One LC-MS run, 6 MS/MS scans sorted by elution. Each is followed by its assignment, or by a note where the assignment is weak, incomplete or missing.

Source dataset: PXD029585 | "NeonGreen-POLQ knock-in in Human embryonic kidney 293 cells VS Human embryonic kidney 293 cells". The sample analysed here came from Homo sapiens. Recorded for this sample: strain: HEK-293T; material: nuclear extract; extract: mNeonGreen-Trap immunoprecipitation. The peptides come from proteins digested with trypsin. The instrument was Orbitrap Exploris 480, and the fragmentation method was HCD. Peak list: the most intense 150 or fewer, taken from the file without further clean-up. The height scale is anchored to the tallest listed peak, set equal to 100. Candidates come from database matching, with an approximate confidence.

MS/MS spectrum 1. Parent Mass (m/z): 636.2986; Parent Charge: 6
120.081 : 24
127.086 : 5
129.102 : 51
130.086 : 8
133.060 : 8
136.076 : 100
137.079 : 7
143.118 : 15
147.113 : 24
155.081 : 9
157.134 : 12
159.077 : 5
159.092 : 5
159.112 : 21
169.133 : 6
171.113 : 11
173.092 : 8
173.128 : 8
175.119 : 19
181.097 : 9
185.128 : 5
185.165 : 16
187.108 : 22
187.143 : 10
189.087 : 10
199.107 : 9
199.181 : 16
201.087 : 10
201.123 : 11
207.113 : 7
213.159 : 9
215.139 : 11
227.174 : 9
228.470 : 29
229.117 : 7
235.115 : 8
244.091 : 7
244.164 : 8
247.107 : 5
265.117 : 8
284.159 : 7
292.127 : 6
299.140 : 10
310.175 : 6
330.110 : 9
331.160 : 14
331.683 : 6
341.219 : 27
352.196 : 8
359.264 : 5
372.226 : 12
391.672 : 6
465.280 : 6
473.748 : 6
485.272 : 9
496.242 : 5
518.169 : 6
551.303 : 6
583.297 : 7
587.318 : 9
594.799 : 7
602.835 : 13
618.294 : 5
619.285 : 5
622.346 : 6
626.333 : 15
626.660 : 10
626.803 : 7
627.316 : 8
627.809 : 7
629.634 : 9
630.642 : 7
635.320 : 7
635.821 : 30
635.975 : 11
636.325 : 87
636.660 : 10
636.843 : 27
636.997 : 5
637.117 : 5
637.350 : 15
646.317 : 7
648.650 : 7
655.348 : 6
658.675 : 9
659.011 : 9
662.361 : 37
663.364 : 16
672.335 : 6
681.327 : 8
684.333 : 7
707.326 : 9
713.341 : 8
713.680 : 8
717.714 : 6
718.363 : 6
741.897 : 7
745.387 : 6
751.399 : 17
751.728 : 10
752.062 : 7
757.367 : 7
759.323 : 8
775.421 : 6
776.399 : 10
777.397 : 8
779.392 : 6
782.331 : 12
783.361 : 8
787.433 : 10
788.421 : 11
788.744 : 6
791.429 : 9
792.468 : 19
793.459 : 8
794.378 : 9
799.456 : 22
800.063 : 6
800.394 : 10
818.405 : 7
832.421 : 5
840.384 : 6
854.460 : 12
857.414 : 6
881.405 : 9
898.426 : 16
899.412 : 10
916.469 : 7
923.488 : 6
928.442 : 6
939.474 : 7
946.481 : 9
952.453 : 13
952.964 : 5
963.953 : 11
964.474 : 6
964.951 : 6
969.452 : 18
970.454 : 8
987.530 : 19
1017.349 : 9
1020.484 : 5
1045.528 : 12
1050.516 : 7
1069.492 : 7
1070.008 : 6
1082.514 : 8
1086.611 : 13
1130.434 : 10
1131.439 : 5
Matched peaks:
y1 +K	147.113
y2 +P	244.164
y3 +P	341.219
y3^2	171.113
y10	1050.516
y21^2	1069.492
y21^3	713.341
b6	782.331
b6^2	391.672
b7 +V	881.405
b8 +A	952.453
y1-H2O	129.102
y1-NH3	130.086
y6-NH3^2	352.196
Y immonium	136.076
Y immonium isotope	137.079
y21^3 isotope	713.680
Plausible peptides:
#1 VKDEYM[Oxidation]VAEYAVEMPHSSVGGSHLEDASGEIHPPK as its M+1 isotope (uncertain)

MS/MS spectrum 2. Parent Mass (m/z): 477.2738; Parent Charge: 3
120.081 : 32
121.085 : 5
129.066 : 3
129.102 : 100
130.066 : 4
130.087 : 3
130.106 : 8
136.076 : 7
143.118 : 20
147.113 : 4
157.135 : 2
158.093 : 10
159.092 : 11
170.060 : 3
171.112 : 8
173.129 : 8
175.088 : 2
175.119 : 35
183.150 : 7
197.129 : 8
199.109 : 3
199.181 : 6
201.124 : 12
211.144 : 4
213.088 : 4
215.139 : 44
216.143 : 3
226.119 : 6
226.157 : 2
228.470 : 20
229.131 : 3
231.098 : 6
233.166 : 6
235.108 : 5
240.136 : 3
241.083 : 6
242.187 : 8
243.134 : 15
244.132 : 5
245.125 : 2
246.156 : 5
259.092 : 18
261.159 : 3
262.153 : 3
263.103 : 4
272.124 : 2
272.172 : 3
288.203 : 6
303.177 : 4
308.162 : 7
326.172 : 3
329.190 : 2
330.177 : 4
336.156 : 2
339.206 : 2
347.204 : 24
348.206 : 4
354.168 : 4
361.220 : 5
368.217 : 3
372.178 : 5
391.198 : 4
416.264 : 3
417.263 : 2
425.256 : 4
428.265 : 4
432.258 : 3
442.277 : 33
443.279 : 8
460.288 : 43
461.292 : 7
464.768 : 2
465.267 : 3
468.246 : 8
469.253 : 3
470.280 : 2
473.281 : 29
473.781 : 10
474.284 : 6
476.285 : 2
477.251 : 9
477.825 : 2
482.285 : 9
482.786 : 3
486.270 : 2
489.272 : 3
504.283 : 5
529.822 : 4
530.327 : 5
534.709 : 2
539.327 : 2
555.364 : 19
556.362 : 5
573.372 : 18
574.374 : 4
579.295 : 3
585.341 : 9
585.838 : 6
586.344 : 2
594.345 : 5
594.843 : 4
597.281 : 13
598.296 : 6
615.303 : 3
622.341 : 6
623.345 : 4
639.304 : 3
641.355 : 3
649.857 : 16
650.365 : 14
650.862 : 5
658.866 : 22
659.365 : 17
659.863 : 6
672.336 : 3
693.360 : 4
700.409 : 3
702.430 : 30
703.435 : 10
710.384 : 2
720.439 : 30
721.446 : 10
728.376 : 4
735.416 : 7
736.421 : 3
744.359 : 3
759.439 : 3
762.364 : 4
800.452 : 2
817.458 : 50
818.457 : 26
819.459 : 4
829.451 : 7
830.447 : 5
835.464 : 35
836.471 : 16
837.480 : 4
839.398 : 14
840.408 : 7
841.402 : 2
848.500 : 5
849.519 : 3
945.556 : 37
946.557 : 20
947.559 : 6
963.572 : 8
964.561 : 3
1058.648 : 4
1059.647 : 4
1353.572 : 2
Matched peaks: no assignments
Plausible peptides: no reliable match

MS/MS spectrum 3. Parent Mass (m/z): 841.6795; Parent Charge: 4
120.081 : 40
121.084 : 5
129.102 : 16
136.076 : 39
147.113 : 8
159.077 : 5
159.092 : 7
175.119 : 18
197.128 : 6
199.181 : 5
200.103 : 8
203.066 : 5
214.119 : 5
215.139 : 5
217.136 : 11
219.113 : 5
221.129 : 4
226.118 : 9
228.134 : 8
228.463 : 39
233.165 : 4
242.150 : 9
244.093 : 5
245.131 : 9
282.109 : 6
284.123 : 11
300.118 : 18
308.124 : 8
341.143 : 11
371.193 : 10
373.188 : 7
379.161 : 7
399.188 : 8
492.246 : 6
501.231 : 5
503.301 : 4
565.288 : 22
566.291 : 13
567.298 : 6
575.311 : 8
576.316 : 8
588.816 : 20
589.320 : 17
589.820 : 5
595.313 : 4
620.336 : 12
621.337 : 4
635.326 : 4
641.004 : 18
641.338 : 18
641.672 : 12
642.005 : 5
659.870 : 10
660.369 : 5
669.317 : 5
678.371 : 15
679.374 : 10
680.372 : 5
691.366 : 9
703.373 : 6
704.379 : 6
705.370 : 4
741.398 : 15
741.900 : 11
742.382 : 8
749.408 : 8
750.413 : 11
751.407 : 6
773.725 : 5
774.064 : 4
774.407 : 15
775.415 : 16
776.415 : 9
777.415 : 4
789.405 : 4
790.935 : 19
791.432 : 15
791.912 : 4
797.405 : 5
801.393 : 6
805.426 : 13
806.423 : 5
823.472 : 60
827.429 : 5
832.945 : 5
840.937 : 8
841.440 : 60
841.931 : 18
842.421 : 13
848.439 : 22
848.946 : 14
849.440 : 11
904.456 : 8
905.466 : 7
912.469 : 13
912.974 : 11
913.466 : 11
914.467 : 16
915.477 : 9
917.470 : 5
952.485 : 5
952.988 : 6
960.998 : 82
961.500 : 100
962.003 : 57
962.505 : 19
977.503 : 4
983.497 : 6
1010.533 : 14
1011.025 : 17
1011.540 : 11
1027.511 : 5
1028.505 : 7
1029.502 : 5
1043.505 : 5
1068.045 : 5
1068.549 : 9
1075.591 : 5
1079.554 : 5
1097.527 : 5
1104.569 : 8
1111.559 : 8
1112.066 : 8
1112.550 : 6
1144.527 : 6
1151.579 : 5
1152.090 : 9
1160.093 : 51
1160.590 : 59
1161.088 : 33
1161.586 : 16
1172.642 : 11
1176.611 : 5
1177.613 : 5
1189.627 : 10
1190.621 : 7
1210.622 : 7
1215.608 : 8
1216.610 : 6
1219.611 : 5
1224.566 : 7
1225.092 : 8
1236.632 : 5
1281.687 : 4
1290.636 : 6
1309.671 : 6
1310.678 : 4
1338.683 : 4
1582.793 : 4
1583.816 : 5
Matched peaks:
y1 +R	175.119
y9	1075.591
y12^2 +SGV	659.870
y13^2 +Y	741.398
y14^2 +V	790.935
y15^2 +D	848.439
y16^2 +Q	912.469
y17^2 +P	960.998
y17^3	641.004
y18^2 +V	1010.533
y19^2 +D	1068.045
y20^2 +S	1111.559
y21^2 +P	1160.093
y21^3	773.725
b2 +DS	203.066
b6	501.231
b10	914.467
b11 +E	1043.505
y17-NH3^2	952.485
y22-H2O^2	1215.608
b3-H2O	284.123
b4-H2O	341.143
b8-H2O	669.317
int. GAA	200.103
int. VGA	228.134
int. VAA	242.150
int. PSD-H2O	282.109
int. PSD	300.118
int. YSG	308.124
int. PSDV	399.188
F immonium	120.081
Y immonium	136.076
F immonium isotope	121.084
y17^3 isotope	641.338
y17^3 2nd isotope	641.672
y17^3 3rd isotope	642.005
y12^2 isotope	660.369
y13^2 isotope	741.900
y21^3 isotope	774.064
y14^2 isotope	791.432
y15^2 isotope	848.946
y15^2 2nd isotope	849.440
y16^2 isotope	912.974
b10 isotope	915.477
y17-NH3^2 isotope	952.988
y17^2 isotope	961.500
y17^2 2nd isotope	962.003
y17^2 3rd isotope	962.505
y19^2 isotope	1068.549
y20^2 isotope	1112.066
y21^2 isotope	1160.590
y21^2 2nd isotope	1161.088
y21^2 3rd isotope	1161.586
Plausible peptides:
#1 DSVGAASVNLEPSDVPQDVYSGVAAQVEVFRR as its M+2 isotope (probable)
Monoisotopic mass: 3360.6586 Da; Intensity explained: 51%; Backbone bonds with an ion: 15 of 31; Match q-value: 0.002; Organism: Homo sapiens; Order not fixed by the main ion series: D1-S2, V3-A6, S7-L10, S21-V23, A24-R31

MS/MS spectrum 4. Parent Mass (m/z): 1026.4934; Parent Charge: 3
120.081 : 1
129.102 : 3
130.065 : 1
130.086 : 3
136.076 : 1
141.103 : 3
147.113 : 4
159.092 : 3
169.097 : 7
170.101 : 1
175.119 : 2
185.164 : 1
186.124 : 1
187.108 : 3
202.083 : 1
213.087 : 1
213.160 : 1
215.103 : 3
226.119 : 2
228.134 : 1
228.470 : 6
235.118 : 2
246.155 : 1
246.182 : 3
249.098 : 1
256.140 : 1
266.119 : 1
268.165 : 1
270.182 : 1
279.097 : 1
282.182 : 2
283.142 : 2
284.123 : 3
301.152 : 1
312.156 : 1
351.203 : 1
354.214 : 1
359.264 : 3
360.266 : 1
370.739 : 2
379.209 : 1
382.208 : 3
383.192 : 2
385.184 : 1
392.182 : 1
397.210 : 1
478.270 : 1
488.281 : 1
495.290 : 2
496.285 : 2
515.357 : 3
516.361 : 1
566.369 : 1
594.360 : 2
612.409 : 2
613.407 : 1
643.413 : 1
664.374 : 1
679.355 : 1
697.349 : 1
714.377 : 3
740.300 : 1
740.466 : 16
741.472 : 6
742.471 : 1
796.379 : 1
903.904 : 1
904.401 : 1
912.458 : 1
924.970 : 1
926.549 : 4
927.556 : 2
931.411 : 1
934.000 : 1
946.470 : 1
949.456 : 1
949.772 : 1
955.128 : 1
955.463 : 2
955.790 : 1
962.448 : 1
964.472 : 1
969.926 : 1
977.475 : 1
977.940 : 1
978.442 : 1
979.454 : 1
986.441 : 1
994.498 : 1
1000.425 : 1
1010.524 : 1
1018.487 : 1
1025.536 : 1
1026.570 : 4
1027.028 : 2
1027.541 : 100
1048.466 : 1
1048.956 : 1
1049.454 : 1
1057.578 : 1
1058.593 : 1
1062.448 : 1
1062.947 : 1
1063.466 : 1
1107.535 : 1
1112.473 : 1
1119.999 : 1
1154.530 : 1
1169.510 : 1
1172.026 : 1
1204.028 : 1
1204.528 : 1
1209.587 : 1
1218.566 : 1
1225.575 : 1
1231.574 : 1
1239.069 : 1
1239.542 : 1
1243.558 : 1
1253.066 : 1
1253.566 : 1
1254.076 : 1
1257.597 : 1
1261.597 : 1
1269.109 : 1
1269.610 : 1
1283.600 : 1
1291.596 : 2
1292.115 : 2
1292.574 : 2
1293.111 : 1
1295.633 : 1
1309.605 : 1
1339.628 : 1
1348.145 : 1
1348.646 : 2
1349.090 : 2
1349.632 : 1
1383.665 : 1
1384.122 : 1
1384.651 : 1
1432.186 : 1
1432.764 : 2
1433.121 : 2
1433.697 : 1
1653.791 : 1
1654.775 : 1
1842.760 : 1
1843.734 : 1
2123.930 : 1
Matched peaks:
y1 +K	147.113
y2 +V	246.182
y3 +L	359.264
y5 +GV	515.357
y6 +Q	643.413
y7 +P	740.466
y7^2	370.739
y8 +W	926.549
y22^2	1291.596
y23^2 +L	1348.145
y24^2 +A	1383.665
y25^2 +P	1432.186
y25^3	955.128
b2 +VD	215.103
b3 +P	312.156
b4 +A	383.192
b10	994.498
b20^2	1169.510
y1-H2O	129.102
y1-NH3	130.086
y21-NH3^2	1231.574
b5-H2O	478.270
b10-NH3	977.475
a2	187.108
int. GVL	270.182
int. PAL	282.182
int. S[Dehydrated]NV	283.142
int. DPA	284.123
int. LQH	379.209
int. PQGV	382.208
int. PWT	385.184
int. DPAL	397.210
int. PQGVL	495.290
int. PQGVLV	594.360
W immonium	159.092
y3 isotope	360.266
y5 isotope	516.361
y7 isotope	741.472
y7 2nd isotope	742.471
y8 isotope	927.556
y25^3 isotope	955.463
y25^3 2nd isotope	955.790
y23^2 isotope	1348.646
Plausible peptides:
#1 VDPALCS[Dehydrated]NVLQHPWTEECM[Oxidation]WPQGVLVK (outside chance)
#2 VDPALCSNVLQHPWT[Dehydrated]EECM[Oxidation]WPQGVLVK (outside chance)
Positional isomers that this scan does not fully resolve.

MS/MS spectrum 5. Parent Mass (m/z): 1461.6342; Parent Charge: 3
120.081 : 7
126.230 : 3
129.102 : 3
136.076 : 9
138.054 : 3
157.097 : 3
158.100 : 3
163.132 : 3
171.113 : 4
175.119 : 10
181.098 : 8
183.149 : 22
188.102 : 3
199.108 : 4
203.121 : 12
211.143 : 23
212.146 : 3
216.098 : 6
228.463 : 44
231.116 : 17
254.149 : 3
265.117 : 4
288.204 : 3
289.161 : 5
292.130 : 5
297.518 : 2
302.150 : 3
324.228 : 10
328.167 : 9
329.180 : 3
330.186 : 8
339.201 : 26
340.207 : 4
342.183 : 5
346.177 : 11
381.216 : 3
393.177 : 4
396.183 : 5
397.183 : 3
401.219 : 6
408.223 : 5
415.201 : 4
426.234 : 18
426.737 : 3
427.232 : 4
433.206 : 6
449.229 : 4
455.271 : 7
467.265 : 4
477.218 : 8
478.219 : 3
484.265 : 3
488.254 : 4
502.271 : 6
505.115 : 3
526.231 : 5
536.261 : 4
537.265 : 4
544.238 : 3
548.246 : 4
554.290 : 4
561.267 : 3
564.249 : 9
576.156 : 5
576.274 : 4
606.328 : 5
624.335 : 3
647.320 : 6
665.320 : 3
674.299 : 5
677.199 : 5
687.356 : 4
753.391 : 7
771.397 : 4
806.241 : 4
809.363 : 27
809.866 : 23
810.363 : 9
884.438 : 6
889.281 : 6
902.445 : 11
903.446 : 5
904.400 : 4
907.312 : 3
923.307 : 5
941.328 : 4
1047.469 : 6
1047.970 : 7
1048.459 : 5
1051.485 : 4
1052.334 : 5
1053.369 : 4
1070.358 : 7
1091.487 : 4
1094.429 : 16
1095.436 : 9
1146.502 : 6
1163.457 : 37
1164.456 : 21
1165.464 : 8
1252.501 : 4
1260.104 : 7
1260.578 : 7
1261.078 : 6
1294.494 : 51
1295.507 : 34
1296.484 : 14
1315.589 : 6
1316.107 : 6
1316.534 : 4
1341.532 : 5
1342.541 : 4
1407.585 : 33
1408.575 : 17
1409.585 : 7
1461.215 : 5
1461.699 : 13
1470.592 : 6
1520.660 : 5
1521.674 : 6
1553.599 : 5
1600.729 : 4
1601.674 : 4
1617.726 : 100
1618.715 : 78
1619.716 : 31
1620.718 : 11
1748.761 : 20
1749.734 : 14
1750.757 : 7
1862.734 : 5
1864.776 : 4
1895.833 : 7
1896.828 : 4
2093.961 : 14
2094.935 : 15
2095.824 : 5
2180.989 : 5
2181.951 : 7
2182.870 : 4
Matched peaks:
y1 +R	175.119
y2 +N	289.161
y10	1163.457
y11 +M	1294.494
y12 +I	1407.585
y13 +L	1520.660
y14 +P	1617.726
y14^2	809.363
y15 +M	1748.761
y16 +F	1895.833
y18 +PT	2093.961
y18^2	1047.469
y19 +S	2180.989
y22^2 +PIQ	1260.104
b2 +MV	231.116
b3 +V	330.186
b4 +A	401.219
b5 +T	502.271
b17	1864.776
y20-NH3^2	1146.502
y23-NH3^2	1315.589
b5-H2O	484.265
b6-H2O	647.320
a2	203.121
int. VA	171.113
int. PT-H2O	181.098
int. PI-CO	183.149
int. QS-CO	188.102
int. PT	199.108
int. PI	211.143
int. QS	216.098
int. TY	265.117
int. YQ	292.130
int. PLI	324.228
int. PTF-H2O	328.167
int. IQS	329.180
int. QPI	339.201
int. MPL	342.183
int. PTF	346.177
int. TYQ	393.177
int. PIQS	426.234
int. SPTF	433.206
int. MPLI	455.271
int. QPIQ	467.265
int. PTFM	477.218
int. PIQSPT	624.335
int. PTFMPL	687.356
F immonium	120.081
Y immonium	136.076
int. PI isotope	212.146
int. QPI isotope	340.207
int. PTFM isotope	478.219
y14^2 isotope	809.866
y14^2 2nd isotope	810.363
y18^2 isotope	1047.970
y10 isotope	1164.456
y10 2nd isotope	1165.464
y11 isotope	1295.507
y13 isotope	1521.674
y14 isotope	1618.715
y14 2nd isotope	1619.716
y14 3rd isotope	1620.718
y16 isotope	1896.828
Plausible peptides:
#1 MVVATYTCDQCGAETYQPIQSPTFMPLIMCP[Oxidation]S[Dehydrated]QECQTNR (outside chance)
#2 MVVATYTCDQCGAETYQPIQSPTFMPLIM[Oxidation]CPSQECQT[Dehydrated]NR (outside chance)
#3 MVVATYTCDQCGAETYQPIQSPTFMPLIM[Oxidation]CPS[Dehydrated]QECQTNR (outside chance)
#4 MVVATYTCDQCGAETYQPIQSPTFMPLIM[Oxidation]CPSQE[Dehydrated]CQTNR (outside chance)
Positional isomers that this scan does not fully resolve.

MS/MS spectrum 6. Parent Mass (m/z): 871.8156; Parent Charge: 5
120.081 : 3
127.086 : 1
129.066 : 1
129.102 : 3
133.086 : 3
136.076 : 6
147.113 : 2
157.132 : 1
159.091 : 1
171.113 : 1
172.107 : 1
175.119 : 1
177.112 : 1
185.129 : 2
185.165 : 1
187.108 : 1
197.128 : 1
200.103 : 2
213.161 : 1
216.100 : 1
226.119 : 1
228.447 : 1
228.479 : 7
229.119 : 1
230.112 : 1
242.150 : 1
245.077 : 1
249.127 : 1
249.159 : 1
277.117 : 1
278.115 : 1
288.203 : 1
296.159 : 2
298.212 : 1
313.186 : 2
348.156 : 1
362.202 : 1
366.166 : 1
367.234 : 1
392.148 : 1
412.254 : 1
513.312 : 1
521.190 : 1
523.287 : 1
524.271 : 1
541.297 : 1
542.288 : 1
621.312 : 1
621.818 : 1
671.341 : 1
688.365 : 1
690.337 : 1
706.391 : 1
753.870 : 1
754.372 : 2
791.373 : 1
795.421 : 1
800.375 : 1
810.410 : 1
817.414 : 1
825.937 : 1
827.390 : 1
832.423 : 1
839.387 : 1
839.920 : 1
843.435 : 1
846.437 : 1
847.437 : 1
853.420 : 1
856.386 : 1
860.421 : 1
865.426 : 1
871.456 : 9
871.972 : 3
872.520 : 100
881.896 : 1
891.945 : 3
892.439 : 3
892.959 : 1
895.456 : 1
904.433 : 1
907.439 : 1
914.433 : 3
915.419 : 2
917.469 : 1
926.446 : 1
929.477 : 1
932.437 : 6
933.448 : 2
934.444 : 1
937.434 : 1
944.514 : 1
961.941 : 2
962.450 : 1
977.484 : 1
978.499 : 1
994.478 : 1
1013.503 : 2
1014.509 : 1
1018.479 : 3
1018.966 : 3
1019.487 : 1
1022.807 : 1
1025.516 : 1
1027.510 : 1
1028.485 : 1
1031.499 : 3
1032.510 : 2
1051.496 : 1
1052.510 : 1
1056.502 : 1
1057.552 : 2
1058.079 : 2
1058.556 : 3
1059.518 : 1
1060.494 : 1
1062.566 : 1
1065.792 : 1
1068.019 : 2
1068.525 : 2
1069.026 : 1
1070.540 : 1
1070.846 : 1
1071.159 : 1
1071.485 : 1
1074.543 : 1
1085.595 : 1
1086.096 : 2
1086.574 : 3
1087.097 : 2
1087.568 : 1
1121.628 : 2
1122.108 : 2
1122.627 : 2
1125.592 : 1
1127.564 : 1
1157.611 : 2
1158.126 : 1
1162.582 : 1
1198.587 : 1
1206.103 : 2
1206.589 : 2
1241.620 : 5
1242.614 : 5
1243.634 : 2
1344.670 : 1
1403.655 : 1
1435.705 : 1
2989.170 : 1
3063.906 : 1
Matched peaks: no assignments
Plausible peptides: none found